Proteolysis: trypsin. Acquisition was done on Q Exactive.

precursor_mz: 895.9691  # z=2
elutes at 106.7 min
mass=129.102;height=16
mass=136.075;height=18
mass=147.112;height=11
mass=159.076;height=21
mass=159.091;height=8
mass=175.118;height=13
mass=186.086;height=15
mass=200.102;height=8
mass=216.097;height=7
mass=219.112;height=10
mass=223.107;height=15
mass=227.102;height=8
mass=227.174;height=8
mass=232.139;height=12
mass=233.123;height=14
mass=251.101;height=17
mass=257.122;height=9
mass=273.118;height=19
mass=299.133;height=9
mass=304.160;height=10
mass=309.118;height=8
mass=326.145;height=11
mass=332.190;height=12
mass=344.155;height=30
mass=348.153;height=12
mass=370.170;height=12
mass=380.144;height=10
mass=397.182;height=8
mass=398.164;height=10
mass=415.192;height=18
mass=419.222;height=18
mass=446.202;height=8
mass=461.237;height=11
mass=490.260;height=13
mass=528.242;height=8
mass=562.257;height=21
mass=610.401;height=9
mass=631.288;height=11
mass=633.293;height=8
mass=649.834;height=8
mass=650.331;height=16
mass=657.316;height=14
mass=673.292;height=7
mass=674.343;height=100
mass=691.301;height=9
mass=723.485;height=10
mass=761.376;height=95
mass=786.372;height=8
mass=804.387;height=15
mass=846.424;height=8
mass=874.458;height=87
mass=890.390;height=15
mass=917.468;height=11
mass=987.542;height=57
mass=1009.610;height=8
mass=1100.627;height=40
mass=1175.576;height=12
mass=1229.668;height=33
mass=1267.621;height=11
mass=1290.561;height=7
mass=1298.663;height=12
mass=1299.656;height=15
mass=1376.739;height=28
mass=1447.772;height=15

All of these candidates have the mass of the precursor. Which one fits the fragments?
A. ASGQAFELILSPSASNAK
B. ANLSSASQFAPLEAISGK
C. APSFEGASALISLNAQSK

Answer: A
Tally of matched b and y ions: 20 for A, 2 for B and 1 for C.

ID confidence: 0.99
Ions assigned: 129.102 y1-H2O+; 147.112 y1+; 159.076 b2+; 186.086 internal GQ; 200.102 internal QA; 216.097 b3+; 219.112 internal AF; 227.174 internal LI; 257.122 internal GQA; 273.118 internal SGQ; 326.145 b4-H2O+; 332.190 y3+; 344.155 b4+; 348.153 internal AFE; 397.182 b5-H2O+; 398.164 b5-NH3+; 415.192 b5+; 419.222 y4+; 461.237 internal AFEL; 490.260 y5+; 528.242 internal PSASNA; 562.257 b6+; 657.316 y7-NH3+; 673.292 b7-H2O+; 674.343 y7+; 691.301 b7+; 761.376 y8+; 786.372 b8-H2O+; 804.387 b8+; 874.458 y9+; 917.468 b9+; 987.542 y10+; 1100.627 y11+; 1229.668 y12+; 1376.739 y13+; 1447.772 y14+
Further peaks fit a co-eluting peptide: RLLNLLSQAQTASGPM(+15.99)VEQASQDGR (3+), giving 175.118 y1+; 232.139 y2+; 610.401 b5+; 633.293 y6+; 723.485 b6+; 890.390 y8+; 1009.610 b9+; 1290.561 y12+